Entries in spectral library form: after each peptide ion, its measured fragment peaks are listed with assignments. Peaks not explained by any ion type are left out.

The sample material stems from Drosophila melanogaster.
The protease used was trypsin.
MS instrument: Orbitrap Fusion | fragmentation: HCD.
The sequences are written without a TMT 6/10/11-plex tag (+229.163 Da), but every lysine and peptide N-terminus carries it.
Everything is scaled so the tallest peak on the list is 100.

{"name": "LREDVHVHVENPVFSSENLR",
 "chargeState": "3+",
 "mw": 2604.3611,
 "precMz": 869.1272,
 "peak_mz": [120.081, 158.093, 169.134, 175.119, 197.129, 209.140, 230.170, 237.135, 244.093, 288.203, 311.171, 336.203, 343.254, 348.167, 366.177, 372.216, 385.219, 402.246, 421.749, 480.220, 481.766, 490.280, 499.355, 539.814, 599.834, 608.344, 618.321, 657.878, 658.380, 705.353, 722.399, 722.901, 726.399, 743.425, 764.381, 770.911, 779.421, 779.922, 825.467, 827.947, 828.447, 842.494, 852.422, 951.491, 951.558, 962.526, 979.553, 1030.531, 1031.521, 1048.542, 1050.626, 1061.597, 1078.621, 1145.564, 1162.585, 1273.617, 1291.628, 1292.631, 1390.696, 1391.699, 1527.754, 1528.758],
 "rel": [4, 5, 9, 33, 8, 40, 56, 46, 4, 9, 5, 10, 7, 12, 4, 21, 9, 18, 6, 12, 7, 100, 5, 40, 5, 59, 10, 13, 13, 19, 13, 14, 20, 61, 5, 7, 21, 27, 16, 5, 6, 17, 36, 17, 22, 14, 52, 4, 7, 89, 61, 6, 55, 8, 38, 9, 54, 57, 29, 33, 10, 12],
 "ann": ["immonium F", "y1-NH3", "int. PV-CO", "y1", "int. PV", "int. VH-CO", "tag ion", "int. VH", "int. EN", "y2", "int. NPV", "int. VHV", "b1", "int. HVE-H2O", "int. HVE", "b4^2", "y3-NH3", "y3", "b5^2", "int. HVEN", "b6-NH3^2", "b6^2", "b2", "b7^2", "b8-NH3^2", "b8^2", "y5", "b9^2", "b9^2 M+1", "y6", "b10^2", "b10^2 M+1", "b4-NH3", "b4", "y13^2", "b11-NH3^2", "b11^2", "b11^2 M+1", "b5-NH3", "b12^2", "b12^2 M+1", "b5", "y7", "y8", "a6", "b6-NH3", "b6", "y9-H2O", "y9-NH3", "y9", "a7", "b7-NH3", "b7", "y10-NH3", "y10", "y11-H2O", "y11", "y11 M+1", "y12", "y12 M+1", "y13", "y13 M+1"]}
Match confidence: confident, 99%

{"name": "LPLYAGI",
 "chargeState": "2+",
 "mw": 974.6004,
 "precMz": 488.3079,
 "peak_mz": [132.102, 136.076, 171.113, 183.149, 189.123, 207.113, 211.144, 230.170, 235.108, 260.160, 292.129, 315.259, 343.254, 374.207, 440.307, 525.395, 553.391, 688.459, 716.454, 759.495, 787.491, 844.513],
 "rel": [26, 52, 3, 4, 33, 4, 6, 29, 3, 3, 1, 22, 74, 4, 17, 20, 100, 24, 53, 3, 11, 7],
 "ann": ["y1", "immonium Y", "y2-H2O", "int. PL-CO", "y2", "int. YA-CO", "int. PL", "tag ion", "int. YA", "y3", "int. YAG", "a1", "b1", "int. PLY", "b2", "a3", "b3", "a4", "b4", "a5", "b5", "b6"]}
Match confidence: confident, 99%